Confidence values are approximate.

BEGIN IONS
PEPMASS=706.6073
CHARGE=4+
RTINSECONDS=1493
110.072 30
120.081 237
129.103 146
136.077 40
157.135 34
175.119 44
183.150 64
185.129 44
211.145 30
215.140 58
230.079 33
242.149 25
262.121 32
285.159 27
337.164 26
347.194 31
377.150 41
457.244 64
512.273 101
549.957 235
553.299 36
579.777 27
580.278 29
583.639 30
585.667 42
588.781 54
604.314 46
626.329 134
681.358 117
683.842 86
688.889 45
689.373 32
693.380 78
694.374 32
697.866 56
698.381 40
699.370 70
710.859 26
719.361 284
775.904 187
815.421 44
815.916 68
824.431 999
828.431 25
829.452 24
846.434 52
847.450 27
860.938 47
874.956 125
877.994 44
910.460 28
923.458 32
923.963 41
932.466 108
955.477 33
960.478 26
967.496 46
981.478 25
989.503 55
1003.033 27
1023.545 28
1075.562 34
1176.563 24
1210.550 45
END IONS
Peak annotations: 175.119 y1 +R | 693.380 y5 | 347.194 y5^2+ | 1023.545 y8 +SKD | 512.273 y8^2+ | 626.329 y10^2+ +LD | 683.842 y11^2+ +D | 719.361 y12^2+ +A | 775.904 y13^2+ +L | 824.431 y14^2+ +P | 549.957 y14^3+ | 874.956 y15^2+ +T | 583.639 y15^3+ | 932.466 y16^2+ +D | 699.370 b7 | 846.434 b8 +F | 960.478 b9 +N | 1176.563 b11 +DT | 588.781 b11^2+ | 815.421 y14-H2O^2+ | 815.916 y14-NH3^2+ | 923.458 y16-H2O^2+ | 923.963 y16-NH3^2+ | 553.299 b5-H2O | 681.358 b7-H2O | 828.431 b8-H2O | 579.777 b11-H2O^2+ | 215.140 a2 | 157.135 internal-LA-CO | 183.150 internal-PL-CO | 185.129 internal-LA | 211.145 internal-PL | 230.079 internal-ND | 262.121 internal-FN | 377.150 internal-FND | 120.081 immonium F | 136.077 immonium Y | 580.278 b11-H2O^2+ 13C
Call: ELKEAGAFNDTPLADLDSKDYAQRR - confident, 99%
Modifications: none
Theoretical neutral mass: 2822.3835 Da
Precursor error: +5.9 ppm
Intensity explained: 78%
Order not shown by the fragments: E1-A7, L16-D17, S18-D20, Y21-R24

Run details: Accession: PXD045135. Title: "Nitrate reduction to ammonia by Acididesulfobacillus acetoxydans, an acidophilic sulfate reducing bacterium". The sample under study is from Acididesulfobacillus acetoxydans. The protein sample was treated with trypsin for digestion. Precursors were fragmented using HCD; instrument: Orbitrap Exploris 480.